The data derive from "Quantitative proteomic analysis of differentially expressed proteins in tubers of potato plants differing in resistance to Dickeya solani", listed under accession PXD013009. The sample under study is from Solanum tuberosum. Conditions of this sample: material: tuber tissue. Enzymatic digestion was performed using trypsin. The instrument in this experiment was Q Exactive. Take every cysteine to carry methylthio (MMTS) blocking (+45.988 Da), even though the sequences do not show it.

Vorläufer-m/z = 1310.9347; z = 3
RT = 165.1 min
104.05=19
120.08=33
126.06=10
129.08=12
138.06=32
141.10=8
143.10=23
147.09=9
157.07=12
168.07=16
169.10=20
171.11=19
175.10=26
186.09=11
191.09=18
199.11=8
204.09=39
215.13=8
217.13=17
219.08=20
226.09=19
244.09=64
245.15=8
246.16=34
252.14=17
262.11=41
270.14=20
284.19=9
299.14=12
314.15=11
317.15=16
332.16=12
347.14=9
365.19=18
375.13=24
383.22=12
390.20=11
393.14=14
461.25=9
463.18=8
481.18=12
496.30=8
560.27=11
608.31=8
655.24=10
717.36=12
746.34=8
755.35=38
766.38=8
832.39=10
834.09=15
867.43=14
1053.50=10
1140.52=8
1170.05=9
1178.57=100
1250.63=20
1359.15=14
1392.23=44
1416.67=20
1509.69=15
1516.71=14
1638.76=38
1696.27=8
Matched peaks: 461.25 = y(4); 608.31 = y(5) +F; 766.38 = y(7) +SA; 867.43 = y(8) +T; 1053.50 = y(10) +GE; 1140.52 = y(11) +S; 1509.69 = y(15); 755.35 = y(15)^2; 1178.57 = y(22)^2; 1359.15 = y(25)^2 +VFD; 1416.67 = y(26)^2 +D; 1516.71 = y(28)^2 +SI; 262.11 = b(3) +SSS; 393.14 = b(4) +M; 655.24 = b(6) +FD; 746.34 = y(15)-H2O^2; 1170.05 = y(22)-NH3^2; 244.09 = b(3)-H2O; 375.13 = b(4)-H2O; 186.09 = internal AN; 314.15 = internal PFS-H2O; 332.16 = internal PFS; 560.27 = internal PFSID; 104.05 = immonium M; 120.08 = immonium F
Top candidate: SSSMFDPFSIDVFDPFRELGFPGTNSGETSAFANTR (90%)
Molecular formula: C175H252N44O58S; Bond coverage: 14 of 35; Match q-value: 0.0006; Precursor neutral mass: 3929.782 Da; Order not shown by the fragments: F5-D6, P7-F8, S9-I10, V12-D14, P15-F21, P22-N25, G27-E28, S30-A31, A33-R36